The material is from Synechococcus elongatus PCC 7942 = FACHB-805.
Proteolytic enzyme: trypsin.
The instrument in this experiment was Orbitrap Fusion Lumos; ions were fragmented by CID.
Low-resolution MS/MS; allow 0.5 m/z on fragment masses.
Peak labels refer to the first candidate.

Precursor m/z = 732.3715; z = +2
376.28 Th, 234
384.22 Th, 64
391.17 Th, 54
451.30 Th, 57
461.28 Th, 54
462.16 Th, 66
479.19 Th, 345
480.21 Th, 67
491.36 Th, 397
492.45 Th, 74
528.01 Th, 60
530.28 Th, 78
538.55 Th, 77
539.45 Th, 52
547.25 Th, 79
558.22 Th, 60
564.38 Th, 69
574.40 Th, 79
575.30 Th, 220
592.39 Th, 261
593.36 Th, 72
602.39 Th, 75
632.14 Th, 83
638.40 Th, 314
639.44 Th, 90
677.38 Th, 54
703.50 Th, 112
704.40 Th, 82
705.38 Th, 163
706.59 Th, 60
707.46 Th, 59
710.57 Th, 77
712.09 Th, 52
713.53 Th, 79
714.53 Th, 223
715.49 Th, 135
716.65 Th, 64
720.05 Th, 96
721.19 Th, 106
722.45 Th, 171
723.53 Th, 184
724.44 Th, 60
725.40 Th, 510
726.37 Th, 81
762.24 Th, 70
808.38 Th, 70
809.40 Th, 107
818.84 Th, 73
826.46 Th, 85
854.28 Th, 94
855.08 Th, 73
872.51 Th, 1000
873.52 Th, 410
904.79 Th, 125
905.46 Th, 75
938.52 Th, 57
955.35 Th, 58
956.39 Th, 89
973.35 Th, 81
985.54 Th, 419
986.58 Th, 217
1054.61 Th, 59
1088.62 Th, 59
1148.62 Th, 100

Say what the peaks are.
mz,ion
376.28,y1
491.36,y2
638.40,y3
725.40,y4
872.51,y5
985.54,y6
1148.62,y7
632.14,y8^2
479.19,b4
592.39,b5
826.46,b7
973.35,b8
1088.62,b9
461.28,b4-18
462.16,b4-17
575.30,b5-17
808.38,b7-18
809.40,b7-17
955.35,b8-18
956.39,b8-17
723.53,precursor-18^2
480.21,b4+i
492.45,y2+i
593.36,b5+i
639.44,y3+i
726.37,y4+i
873.52,y5+i
986.58,y6+i

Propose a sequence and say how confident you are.
NSNYIFSFDK(tmt)
Match probability: 99%

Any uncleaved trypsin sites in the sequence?
None were missed.

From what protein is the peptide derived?
Arginine--tRNA ligase (argS, Q8KPU9), residues 447 to 456 (not unique: other genes encoding it, 1).